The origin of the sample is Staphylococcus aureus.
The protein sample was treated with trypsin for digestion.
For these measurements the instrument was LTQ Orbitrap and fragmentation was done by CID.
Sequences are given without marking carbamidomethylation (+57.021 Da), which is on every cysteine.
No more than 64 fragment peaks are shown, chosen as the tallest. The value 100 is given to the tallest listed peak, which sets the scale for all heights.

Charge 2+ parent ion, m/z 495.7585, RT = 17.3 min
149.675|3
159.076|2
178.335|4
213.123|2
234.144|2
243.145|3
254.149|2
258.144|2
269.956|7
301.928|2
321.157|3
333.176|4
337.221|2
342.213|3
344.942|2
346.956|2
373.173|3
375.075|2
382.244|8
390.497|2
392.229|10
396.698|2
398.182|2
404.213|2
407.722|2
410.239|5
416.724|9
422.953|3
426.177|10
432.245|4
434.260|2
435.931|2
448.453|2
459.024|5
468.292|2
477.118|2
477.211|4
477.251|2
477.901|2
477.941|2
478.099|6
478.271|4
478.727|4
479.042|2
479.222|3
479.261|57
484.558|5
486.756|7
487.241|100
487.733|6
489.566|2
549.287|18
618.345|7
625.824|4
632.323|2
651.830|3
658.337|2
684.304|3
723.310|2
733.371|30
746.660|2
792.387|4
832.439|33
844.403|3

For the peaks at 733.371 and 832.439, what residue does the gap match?
Gap of 99.068 observed, consistent with residue mass 99.068 for valine (V).

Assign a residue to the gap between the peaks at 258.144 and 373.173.
Gap of 115.029 observed, consistent with residue mass 115.027 for aspartate (D).

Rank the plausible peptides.
* SAVDSVVADK	almost certain

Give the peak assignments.
prec-NH3(2+)	487.24
y8	832.44
y7	733.37
y8(2+)	416.72
prec-H2O(2+)	486.76
y6	618.35
y3	333.18
y4	432.25
b9	844.40
b4	373.17
b7	658.34
b2	159.08
b3	258.14
y8-H2O(2+)	407.72